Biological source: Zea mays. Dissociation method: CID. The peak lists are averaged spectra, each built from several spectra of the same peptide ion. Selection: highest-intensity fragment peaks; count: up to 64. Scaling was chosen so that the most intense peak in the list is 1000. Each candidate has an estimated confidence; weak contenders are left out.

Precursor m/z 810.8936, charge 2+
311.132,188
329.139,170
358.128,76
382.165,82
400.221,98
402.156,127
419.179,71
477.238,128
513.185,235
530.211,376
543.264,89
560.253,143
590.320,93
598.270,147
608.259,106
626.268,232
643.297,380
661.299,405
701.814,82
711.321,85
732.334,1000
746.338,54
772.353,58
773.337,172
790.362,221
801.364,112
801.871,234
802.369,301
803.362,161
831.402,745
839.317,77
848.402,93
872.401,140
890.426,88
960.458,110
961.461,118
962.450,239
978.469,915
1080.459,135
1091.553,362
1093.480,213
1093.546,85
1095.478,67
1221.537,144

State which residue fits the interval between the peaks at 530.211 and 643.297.
It works out to 113.086, which fits leucine or isoleucine (L/I) (residue mass 113.084).

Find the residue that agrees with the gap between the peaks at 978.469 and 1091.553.
The two peaks differ by 113.084; this matches leucine or isoleucine (L/I), residue mass 113.084.

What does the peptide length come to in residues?
Residues: 15.

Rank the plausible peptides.
  ATDNQLFVATC[Carbamidomethyl]GPAR (99%)

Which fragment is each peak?
400.22 y4
560.25 y5
661.30 y6
732.33 y7
831.40 y8
978.47 y9
1091.55 y10
402.16 b4
530.21 b5
643.30 b6
790.36 b7
960.46 b9
1221.54 b11
513.19 b5-NH3
626.27 b6-NH3
772.35 b7-H2O
773.34 b7-NH3
872.40 b8-NH3
801.87 p-H2O 2+
802.37 p-NH3 2+
358.13 internal-DNQ
961.46 b9 iso1